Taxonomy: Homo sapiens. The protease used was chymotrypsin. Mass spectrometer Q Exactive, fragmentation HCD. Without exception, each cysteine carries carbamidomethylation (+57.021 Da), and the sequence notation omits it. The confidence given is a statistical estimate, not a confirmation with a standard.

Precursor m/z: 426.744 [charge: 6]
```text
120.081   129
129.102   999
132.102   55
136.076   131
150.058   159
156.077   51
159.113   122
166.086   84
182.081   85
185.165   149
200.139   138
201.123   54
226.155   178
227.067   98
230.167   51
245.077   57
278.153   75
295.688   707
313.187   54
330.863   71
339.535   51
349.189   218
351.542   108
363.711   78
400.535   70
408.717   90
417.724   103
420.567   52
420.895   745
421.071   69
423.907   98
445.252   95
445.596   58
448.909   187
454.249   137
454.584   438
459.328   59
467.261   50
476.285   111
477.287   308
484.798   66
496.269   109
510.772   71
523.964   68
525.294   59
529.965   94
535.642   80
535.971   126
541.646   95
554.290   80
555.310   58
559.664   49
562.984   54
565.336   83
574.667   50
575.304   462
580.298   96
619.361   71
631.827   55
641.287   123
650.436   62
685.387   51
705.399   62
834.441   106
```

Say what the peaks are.
150.058,y1 +M
278.153,y2 +K
349.189,y3 +A
477.287,y4 +K
295.688,y5++ +I
705.399,y6 +D
834.441,y7 +E
417.724,y7++
467.261,y8++ +V
510.772,y9++ +S
554.290,y10++ +S
496.269,y14+++
129.102,b2++ +KK
484.798,b8++
541.646,b15+++
574.667,b16+++ +V
408.717,y7-H2O++
313.187,b5-NH3++
363.711,b6-NH3++
476.285,b8-NH3++
423.907,parent-NH3^6
200.139,int(KA)
226.155,int(PK)
227.067,int(ED-H2O)
245.077,int(ED)

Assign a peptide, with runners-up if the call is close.
KKQEKTPKTPKGPSSVEDIKAKM [secure]

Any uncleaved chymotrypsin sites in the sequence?
Missed sites: 0.

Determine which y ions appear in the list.
y1, y2, y3, y4, y5, y6, y7, y8, y9, y10 and y14.

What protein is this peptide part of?
Nucleophosmin (NPM1, P06748), residues 229 to 251.

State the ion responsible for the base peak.
The annotation at m/z 129.102 is b2++, which stands for the first 2 residues (KK), charge 2+.